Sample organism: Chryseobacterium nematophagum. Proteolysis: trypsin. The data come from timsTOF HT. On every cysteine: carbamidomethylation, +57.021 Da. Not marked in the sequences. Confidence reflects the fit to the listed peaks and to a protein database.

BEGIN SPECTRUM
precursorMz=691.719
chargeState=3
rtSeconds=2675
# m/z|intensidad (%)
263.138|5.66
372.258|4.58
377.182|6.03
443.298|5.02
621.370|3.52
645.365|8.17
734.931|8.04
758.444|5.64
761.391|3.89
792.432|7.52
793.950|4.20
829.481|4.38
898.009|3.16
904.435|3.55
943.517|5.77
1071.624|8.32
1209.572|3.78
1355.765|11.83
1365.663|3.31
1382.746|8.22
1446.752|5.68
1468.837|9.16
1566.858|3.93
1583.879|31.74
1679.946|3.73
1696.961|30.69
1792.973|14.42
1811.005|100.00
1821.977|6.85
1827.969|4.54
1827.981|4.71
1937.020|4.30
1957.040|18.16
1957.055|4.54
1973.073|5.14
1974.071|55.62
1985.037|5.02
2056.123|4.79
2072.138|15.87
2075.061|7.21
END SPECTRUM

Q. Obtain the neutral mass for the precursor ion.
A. Taking the proton mass 1.00728 off the m/z and then multiplying by 3 gives 2072.135 Da.

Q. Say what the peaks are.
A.
m/z 372.258: y3
m/z 443.298: y4
m/z 645.365: y6
m/z 758.444: y7
m/z 829.481: y8
m/z 943.517: y9
m/z 1071.624: y10
m/z 621.370: y12^2
m/z 1355.765: y13
m/z 1468.837: y14
m/z 734.931: y14^2
m/z 1583.879: y15
m/z 792.432: y15^2
m/z 1696.961: y16
m/z 1811.005: y17
m/z 1974.071: y18
m/z 263.138: b2
m/z 377.182: b3
m/z 1566.858: y15-NH3
m/z 1679.946: y16-NH3
m/z 1792.973: y17-H2O
m/z 1957.040: y18-NH3

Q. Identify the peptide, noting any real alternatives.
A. VYNLDINGLKNALSN[Deamidated]APKK, 98%

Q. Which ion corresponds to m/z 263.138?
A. It is b2 at m/z 263.138: the first 2 residues (VY), charge 1+.